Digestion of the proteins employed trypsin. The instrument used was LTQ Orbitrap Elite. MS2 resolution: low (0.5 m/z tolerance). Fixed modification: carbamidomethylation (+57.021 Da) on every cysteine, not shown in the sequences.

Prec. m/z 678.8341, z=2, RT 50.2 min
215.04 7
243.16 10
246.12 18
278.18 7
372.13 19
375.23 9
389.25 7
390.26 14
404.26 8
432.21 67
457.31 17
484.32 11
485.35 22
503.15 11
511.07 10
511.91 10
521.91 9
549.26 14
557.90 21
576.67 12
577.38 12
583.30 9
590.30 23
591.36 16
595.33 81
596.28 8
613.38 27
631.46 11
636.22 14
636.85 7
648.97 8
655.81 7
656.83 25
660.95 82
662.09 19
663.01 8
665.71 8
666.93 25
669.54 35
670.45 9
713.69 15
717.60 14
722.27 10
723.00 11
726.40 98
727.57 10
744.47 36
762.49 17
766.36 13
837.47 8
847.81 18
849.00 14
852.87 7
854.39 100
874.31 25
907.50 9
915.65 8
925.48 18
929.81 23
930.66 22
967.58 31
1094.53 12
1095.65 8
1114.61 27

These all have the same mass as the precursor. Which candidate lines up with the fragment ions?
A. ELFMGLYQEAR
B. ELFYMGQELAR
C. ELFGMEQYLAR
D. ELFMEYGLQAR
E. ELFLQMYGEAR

E; ELFLQMYGEAR. Count the b and y ions that match: 10 for A, 7 for B, 8 for C, 7 for D and 16 for E.

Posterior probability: 0.99
Peak labels: 854.39 y7 | 726.40 y6 | 595.33 y5 | 432.21 y4 | 744.47 b6-H2O | 669.54 p-H2O^2 | 967.58 y8 | 613.38 b5-H2O | 1114.61 y9 | 485.35 b4-H2O | 557.90 y9^2 | 925.48 b7 | 246.12 y2 | 762.49 b6 | 390.26 b3 | 1094.53 b9-NH3 | 631.46 b5 | 484.32 y8^2 | 243.16 b2 | 727.57 y6+i | 375.23 y3 | 907.50 b7-H2O | 1095.65 b9-NH3+i | 596.28 y5+i | 215.04 a2